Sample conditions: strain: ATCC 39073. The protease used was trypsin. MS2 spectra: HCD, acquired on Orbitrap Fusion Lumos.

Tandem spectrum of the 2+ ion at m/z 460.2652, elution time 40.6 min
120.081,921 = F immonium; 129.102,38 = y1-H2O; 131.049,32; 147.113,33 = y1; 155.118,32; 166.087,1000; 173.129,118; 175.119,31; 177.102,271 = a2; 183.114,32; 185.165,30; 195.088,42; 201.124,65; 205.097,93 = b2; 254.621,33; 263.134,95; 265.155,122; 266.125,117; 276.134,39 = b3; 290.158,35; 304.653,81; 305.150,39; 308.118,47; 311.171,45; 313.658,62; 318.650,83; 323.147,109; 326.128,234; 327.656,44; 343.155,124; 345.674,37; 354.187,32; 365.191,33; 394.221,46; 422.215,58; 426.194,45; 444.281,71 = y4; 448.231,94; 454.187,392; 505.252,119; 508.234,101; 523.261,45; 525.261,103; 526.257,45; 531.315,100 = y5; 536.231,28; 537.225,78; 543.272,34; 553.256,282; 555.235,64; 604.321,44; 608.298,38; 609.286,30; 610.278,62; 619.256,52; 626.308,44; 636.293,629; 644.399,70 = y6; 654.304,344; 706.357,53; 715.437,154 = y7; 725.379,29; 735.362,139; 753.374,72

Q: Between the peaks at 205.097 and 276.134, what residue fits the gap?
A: Gap 71.037: alanine (A), residue mass 71.037.

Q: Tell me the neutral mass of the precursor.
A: It comes to 918.516 Da, via (m/z − 1.00728) × 2.

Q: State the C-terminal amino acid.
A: K, lysine.

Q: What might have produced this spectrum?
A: GFAISPTVK - confident

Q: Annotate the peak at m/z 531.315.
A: m/z 531.315, ion y5, the last 5 residues (SPTVK), charge 1+.

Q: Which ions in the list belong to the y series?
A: y1, y4, y5, y6 and y7.

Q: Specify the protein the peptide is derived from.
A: DUF1177 domain-containing protein (Moth_0211, Q2RLZ3), residues 176 to 184 (not unique: other genes encoding it, 2).